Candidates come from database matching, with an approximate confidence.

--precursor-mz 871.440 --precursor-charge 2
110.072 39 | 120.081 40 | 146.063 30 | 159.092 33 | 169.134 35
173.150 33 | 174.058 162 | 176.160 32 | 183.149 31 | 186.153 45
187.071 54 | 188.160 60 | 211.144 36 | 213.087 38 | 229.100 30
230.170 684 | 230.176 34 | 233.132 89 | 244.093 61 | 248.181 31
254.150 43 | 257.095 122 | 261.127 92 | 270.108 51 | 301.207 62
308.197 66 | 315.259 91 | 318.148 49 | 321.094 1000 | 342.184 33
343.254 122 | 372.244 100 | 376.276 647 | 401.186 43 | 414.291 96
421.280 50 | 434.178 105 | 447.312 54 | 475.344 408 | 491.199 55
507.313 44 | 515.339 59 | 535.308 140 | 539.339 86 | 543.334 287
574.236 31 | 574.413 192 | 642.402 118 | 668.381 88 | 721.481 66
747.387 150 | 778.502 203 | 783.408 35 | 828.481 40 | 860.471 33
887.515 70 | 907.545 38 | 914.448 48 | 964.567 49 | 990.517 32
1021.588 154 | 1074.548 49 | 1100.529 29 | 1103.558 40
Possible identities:
- (+42.01)-MM(+15.99)LGTEGGEGFVVK(+229.16) (confidence 95%)
Formula: C73[13C]4H125N16[15N]O24S2
Calculated monoisotopic mass: 1740.8629 Da
Explained intensity: 62%
Bonds covered: 12 of 13
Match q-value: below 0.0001
Protein match: Heterogeneous nuclear ribonucleoprotein H (HNRNPH1, P31943)
Peaks accounted for: 120.081 -> immonium F | 146.063 -> a1 | 174.058 -> b1 | 187.071 -> internal EG | 230.170 -> cleaved tag | 233.132 -> internal M(+15.99)L-CO | 244.093 -> internal EGG | 257.095 -> b2-CH4SO | 261.127 -> internal M(+15.99)L | 318.148 -> internal M(+15.99)LG | 321.094 -> b2 | 376.276 -> y1 | 434.178 -> b3 | 475.344 -> y2 | 491.199 -> b4 | 574.236 -> b5-H2O | 574.413 -> y3 | 721.481 -> y4 | 778.502 -> y5 | 907.545 -> y6 | 964.567 -> y7 | 1021.588 -> y8
Another precursor seems to contribute: (+229.16)-LAEVWMDEYK(+229.16)/2 at m/z 871.47, with 414.291 -> b2 | 539.339 -> y2 | 543.334 -> b3 | 642.402 -> b4 | 668.381 -> y3 | 783.408 -> y4 | 828.481 -> b5 | 914.448 -> y5 | 1074.548 -> b7 | 1100.529 -> y6

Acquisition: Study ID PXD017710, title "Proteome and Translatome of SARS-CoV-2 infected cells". Sample from Homo sapiens. The sample: run type: fraction series; material: cells; fraction: 4. The enzyme used for digestion was trypsin. Which instrument and fragmentation? Q Exactive HF and HCD.